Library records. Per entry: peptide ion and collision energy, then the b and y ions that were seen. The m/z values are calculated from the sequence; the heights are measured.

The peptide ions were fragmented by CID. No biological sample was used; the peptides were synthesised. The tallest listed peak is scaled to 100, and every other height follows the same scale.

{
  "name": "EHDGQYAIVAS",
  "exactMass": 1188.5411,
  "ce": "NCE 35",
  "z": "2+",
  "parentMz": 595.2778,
  "mzs": [177.087,267.109,276.155,389.239,457.704,460.277,507.238,530.757,542.757,567.216,730.279,801.316,914.400,1013.469],
  "intensities": [4,29,8,4,22,2,73,2,100,100,6,10,49,43],
  "assignment": ["y2","b2","y3","y4","b8^2","y5","b9^2","y10^2","b10^2","b5","b6","b7","b8","b9"]
}

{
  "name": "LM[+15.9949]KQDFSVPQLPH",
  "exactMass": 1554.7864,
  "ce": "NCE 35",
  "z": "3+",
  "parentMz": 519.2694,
  "mzs": [156.077,253.130,296.166,316.657,345.700,366.214,389.222,390.191,433.707,462.751,483.242,494.272,584.293,591.325,595.797,632.307,648.341,652.339,690.393,700.866,721.858,777.425,779.376,866.408,965.476],
  "intensities": [3,5,56,1,3,2,2,4,7,2,35,4,2,100,2,4,4,3,3,2,4,5,3,4,15],
  "assignment": ["y1","y2","y5^2","b5^2","y6^2","y3","b3","b6^2","b7^2","y8^2","b8^2","y4","y10^2","y5","b10^2","b5","y11^2","b11^2","y6","b12^2","y12^2","y7","b6","b7","b8"]
}

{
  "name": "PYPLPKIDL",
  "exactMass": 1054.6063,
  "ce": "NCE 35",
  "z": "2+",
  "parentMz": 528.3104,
  "mzs": [261.123,358.176,398.252,462.763,471.260,479.784,585.361,698.445,795.497,924.519],
  "intensities": [32,1,12,8,6,4,10,2,100,2],
  "assignment": ["b2","b3","y7^2","b8^2","b4","y8^2","y5","y6","y7","b8"]
}

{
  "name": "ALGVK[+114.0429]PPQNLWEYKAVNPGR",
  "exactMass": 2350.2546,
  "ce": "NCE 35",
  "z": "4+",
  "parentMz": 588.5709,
  "mzs": [185.128,242.150,341.218,443.236,453.264,517.275,542.305,557.958,566.827,580.314,583.356,610.315,613.342,666.857,671.022,704.045,723.878,836.434,884.960],
  "intensities": [3,1,3,1,3,2,2,1,2,2,1,7,3,1,35,4,100,2,6],
  "assignment": ["b2","b3","b4","y4","b8^2","y9^2","y5","y14^3","b10^2","b14^3","b5","y10^2","y6","y11^2","y16^3","y17^3","y12^2","y14^2","y15^2"]
}

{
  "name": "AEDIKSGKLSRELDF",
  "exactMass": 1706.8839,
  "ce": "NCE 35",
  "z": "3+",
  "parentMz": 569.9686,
  "mzs": [166.086,201.087,281.113,316.114,415.224,429.198,440.232,471.766,515.282,532.790,557.293,576.306,593.333,640.354,644.325,657.854,679.341,696.896,714.396,754.409,766.373,771.910,818.931,829.441,879.457,1151.605],
  "intensities": [2,9,4,11,1,3,4,4,58,2,2,2,2,13,2,4,3,17,20,100,12,51,12,5,9,2],
  "assignment": ["y1","b2","y2","b3","b8^2","b4","y7^2","b9^2","b10^2","y9^2","b5","y10^2","b11^2","y11^2","b6","b12^2","y5","y12^2","b13^2","y13^2","y6","b14^2","y14^2","b8","y7","y10"]
}

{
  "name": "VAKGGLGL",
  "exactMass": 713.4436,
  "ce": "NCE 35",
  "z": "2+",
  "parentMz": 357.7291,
  "mzs": [132.102,171.113,189.123,292.182,299.208,302.207,413.251,416.250,526.335,544.345,583.356,615.382],
  "intensities": [7,31,13,2,2,1,2,6,18,100,19,41],
  "assignment": ["y1","b2","y2","b7^2","b3","y3","b5","y5","b6","y6","b7","y7"]
}

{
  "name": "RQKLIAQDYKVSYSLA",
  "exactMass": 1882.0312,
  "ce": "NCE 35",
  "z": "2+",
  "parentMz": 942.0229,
  "mzs": [413.262,526.346,540.266,558.812,622.812,639.430,672.393,679.354,710.467,715.909,767.430,797.441,838.526,840.957,897.499,930.493,953.553,1045.520,1116.616,1173.579,1244.711,1343.779,1357.700],
  "intensities": [2,4,3,2,5,15,18,1,8,11,6,32,12,34,100,16,42,3,12,2,18,12,1],
  "assignment": ["b3","b4","y5","b9^2","y11^2","b5","b11^2","y12^2","b6","b12^2","y7","b13^2","b7","b14^2","b15^2","y8","b8","y9","b9","y10","b10","b11","y12"]
}

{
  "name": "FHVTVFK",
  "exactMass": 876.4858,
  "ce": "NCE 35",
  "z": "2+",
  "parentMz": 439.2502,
  "mzs": [147.113,285.135,294.181,366.197,384.203,393.250,485.251,494.297,584.319,593.366,730.425,731.388],
  "intensities": [3,76,7,61,15,2,1,17,5,100,4,11],
  "assignment": ["y1","b2","y2","b6^2","b3","y3","b4","y4","b5","y5","y6","b6"]
}

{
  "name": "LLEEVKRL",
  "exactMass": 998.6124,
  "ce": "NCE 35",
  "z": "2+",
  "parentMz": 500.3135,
  "mzs": [227.175,258.187,288.203,322.708,356.218,387.229,416.298,434.766,443.771,485.261,515.366,584.329,644.409,712.424,773.452,868.525,886.536],
  "intensities": [20,2,13,3,6,45,19,29,100,19,18,5,31,1,62,2,3],
  "assignment": ["b2","y4^2","y2","y5^2","b3","y6^2","y3","b7^2","y7^2","b4","y4","b5","y5","b6","y6","b7","y7"]
}

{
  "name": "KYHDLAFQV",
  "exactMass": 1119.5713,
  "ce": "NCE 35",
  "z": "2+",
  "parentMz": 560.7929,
  "mzs": [246.145,292.166,393.213,429.224,438.224,464.250,496.745,502.253,544.251,577.334,657.336,692.361,728.373,829.420,875.441,992.484,1003.500],
  "intensities": [5,2,5,7,7,3,2,100,8,2,9,3,15,6,23,2,3],
  "assignment": ["y2","b2","y3","b3","b7^2","y4","y8^2","b8^2","b4","y5","b5","y6","b6","y7","b7","y8","b8"]
}